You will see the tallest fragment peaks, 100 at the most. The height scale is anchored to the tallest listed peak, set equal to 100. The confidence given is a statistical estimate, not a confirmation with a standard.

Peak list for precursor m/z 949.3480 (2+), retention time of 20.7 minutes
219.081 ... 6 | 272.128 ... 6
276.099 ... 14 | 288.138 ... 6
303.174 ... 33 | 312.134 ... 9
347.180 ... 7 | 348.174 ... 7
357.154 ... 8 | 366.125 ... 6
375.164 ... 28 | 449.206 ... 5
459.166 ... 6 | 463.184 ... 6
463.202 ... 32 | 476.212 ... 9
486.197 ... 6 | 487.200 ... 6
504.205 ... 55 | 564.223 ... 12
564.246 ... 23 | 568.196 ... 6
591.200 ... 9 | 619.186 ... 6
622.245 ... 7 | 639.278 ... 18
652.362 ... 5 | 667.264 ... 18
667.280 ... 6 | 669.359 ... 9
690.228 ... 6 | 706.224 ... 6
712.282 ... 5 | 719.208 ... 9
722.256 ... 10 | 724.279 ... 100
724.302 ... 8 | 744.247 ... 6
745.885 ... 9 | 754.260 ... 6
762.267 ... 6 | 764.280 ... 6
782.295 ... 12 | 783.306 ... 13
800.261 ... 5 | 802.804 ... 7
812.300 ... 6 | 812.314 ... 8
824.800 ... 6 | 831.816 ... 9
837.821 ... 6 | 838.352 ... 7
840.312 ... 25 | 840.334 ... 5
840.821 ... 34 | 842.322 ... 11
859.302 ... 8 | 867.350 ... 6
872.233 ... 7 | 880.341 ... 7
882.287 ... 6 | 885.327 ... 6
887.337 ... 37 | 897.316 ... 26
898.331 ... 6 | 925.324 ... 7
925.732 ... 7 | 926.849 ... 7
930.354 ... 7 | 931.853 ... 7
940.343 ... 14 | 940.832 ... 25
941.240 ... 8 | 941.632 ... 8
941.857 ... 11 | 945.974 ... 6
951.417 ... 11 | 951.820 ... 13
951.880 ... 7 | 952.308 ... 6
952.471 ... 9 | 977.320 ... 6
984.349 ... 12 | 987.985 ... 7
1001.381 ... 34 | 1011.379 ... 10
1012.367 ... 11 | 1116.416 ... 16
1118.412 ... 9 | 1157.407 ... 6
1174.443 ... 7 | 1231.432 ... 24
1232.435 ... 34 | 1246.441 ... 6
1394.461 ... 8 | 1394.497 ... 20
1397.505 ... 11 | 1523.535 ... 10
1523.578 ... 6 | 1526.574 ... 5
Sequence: SMGVEYDDNYC[Carbamidomethyl]TC[Carbamidomethyl]QR
Est. probability: 99%
PTMs: carbamidomethylation on C11 and carbamidomethylation on C13
Formula: C75H112N22O30S3
Precursor mass error: -13.8 ppm
Matched intensity: 54%
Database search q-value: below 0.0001
Neutral mass: 1896.681 Da
Residues the ladder does not order: S1-M2, Q14-R15
Explained peaks: 219.081 -> b(2), 276.099 -> b(3), 303.174 -> y(2), 357.154 -> b(4)-H2O, 375.164 -> b(4), 463.202 -> y(3), 476.212 -> a(5), 486.197 -> b(5)-H2O, 504.205 -> b(5), 564.246 -> y(4), 639.278 -> a(6), 667.280 -> b(6), 724.279 -> y(5), 762.267 -> y(11) 2+, 764.280 -> b(7)-H2O, 782.295 -> b(7), 802.804 -> y(12)-H2O 2+, 831.816 -> y(13)-NH3 2+, 840.334 -> y(13) 2+, 887.337 -> y(6), 897.316 -> b(8), 940.343 -> p-H2O 2+, 940.832 -> p-NH3 2+, 984.349 -> y(7)-NH3, 1001.381 -> y(7), 1011.379 -> b(9), 1116.416 -> y(8), 1157.407 -> b(10)-NH3, 1174.443 -> b(10), 1231.432 -> y(9), 1232.435 -> y(9) M+1, 1394.497 -> y(10), 1523.535 -> y(11)

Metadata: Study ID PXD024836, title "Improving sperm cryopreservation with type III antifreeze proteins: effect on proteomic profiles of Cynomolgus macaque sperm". Recorded for this sample: organism: Macaca fascicularis; material: sperm. The protein sample was treated with trypsin for digestion. These spectra were measured on timsTOF Pro.